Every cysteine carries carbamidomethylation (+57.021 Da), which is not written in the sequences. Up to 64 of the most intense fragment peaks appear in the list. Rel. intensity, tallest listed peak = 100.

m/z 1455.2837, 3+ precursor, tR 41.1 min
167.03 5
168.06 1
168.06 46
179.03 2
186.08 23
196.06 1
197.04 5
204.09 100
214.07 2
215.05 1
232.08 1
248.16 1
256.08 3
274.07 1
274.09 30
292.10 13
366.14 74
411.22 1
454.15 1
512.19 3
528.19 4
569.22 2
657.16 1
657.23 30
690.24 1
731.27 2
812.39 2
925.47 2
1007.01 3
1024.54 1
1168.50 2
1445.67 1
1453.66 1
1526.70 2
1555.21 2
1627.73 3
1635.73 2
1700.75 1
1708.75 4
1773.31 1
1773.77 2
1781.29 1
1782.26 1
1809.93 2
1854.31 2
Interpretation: LN[Glycan:HexNAc5Hex5Fuc1NeuAc2]DTTLQVLNTWYTK (confidence 90%)
Mods: an N-glycan of composition HexNAc5Hex5Fuc1NeuAc2 on N2 | Elemental formula: C180H287N27O96 | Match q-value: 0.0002
Peak annotations: 248.16 y2; 411.22 y3; 812.39 y6; 925.47 y7; 1024.54 y8; 168.06 HexNAc-2H2O; 186.08 HexNAc-H2O; 204.09 HexNAc; 274.09 NeuAc-H2O; 292.10 NeuAc; 366.14 HexHexNAc; 512.19 HexHexNAcFuc; 528.19 Hex2HexNAc; 657.23 HexHexNAcNeuAc; 1007.01 Y1^2+; 1809.93 Y0

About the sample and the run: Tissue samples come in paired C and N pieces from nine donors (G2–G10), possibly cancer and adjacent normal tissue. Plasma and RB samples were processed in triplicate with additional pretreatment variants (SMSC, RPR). The proteins had been digested by trypsin. Frag. method: HCD.